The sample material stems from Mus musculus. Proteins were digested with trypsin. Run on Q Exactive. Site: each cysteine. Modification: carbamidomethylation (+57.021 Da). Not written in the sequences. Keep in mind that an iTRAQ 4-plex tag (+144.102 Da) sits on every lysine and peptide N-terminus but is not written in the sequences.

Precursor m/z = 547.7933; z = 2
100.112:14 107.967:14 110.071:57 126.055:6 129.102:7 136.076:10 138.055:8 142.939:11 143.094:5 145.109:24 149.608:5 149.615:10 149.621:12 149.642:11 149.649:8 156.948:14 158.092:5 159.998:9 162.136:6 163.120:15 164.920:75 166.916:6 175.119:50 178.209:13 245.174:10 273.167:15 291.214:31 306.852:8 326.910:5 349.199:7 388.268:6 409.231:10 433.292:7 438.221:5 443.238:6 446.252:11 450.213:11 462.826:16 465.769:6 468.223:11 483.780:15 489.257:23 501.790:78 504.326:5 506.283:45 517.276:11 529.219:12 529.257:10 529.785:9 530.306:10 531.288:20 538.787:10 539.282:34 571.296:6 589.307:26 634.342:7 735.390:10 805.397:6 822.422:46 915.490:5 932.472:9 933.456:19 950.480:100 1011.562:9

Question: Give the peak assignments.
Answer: 175.119 y1+, 409.231 y3+, 506.283 y4+, 634.342 y5+, 735.390 y6+, 822.422 y7+, 273.167 b1+, 589.307 b4+, 158.092 y1-NH3+, 489.257 y4-NH3+, 805.397 y7-NH3+, 443.238 b3-H2O+, 571.296 b4-H2O+, 245.174 a1+, 538.787 precursor-H2O++, 539.282 precursor-NH3++, 110.071 imm(H), 145.109 tag ion

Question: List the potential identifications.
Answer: QSTQPPHR - 99%

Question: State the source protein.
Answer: Isoform 7 of Septin-4 (Septin4, P28661-7), residues 346 to 353.